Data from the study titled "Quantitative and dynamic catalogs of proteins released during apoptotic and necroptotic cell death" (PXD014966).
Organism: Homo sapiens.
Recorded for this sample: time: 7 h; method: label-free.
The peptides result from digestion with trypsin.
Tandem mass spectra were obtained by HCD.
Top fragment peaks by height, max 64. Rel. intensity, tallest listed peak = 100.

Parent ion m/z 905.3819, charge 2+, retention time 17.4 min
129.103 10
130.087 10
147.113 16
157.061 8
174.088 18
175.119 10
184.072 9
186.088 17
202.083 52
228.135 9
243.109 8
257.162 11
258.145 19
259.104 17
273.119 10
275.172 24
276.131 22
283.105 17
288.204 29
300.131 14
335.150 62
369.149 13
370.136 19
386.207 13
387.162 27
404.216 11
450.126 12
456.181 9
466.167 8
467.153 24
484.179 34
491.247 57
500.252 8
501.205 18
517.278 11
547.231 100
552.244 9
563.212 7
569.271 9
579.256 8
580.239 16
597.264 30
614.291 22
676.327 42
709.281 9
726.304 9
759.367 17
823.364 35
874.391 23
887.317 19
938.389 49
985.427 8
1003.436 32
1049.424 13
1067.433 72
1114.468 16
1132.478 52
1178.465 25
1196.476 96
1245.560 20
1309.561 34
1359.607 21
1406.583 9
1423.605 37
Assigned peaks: 129.103 is y1-H2O, 130.087 is y1-NH3, 147.113 is y1, 174.088 is a2, 184.072 is b2-H2O, 186.088 is int(GQ), 202.083 is b2, 228.135 is int(NL), 243.109 is int(QN), 257.162 is y2-H2O, 258.145 is y2-NH3, 259.104 is b3, 273.119 is int(SGQ), 275.172 is y2, 300.131 is int(GQN), 369.149 is b4-H2O, 370.136 is b4-NH3, 386.207 is y3-H2O, 387.162 is b4, 404.216 is y3, 484.179 is b5-NH3, 491.247 is y4, 501.205 is b5, 597.264 is b6-NH3, 614.291 is b6, 676.327 is y6, 726.304 is b7-NH3, 759.367 is y7-CH4SO, 823.364 is y7, 874.391 is y8-CH4SO, 938.389 is y8, 1003.436 is y9-CH4SO, 1049.424 is y9-H2O, 1067.433 is y9, 1132.478 is y10-CH4SO, 1178.465 is y10-H2O, 1196.476 is y10, 1245.560 is y11-CH4SO, 1309.561 is y11, 1359.607 is y12-CH4SO, 1406.583 is y12-NH3, 1423.605 is y12
Rank 1: NSGQNLEEDM(ox)GQSEQK (0.99)
Modifications: oxidation on M10
Matched intensity: 72%
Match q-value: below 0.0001
Protein match: GrpE protein homolog 1, mitochondrial (GRPEL1, Q9HAV7)
Residues: 35-50
Observed mass: 1808.749 Da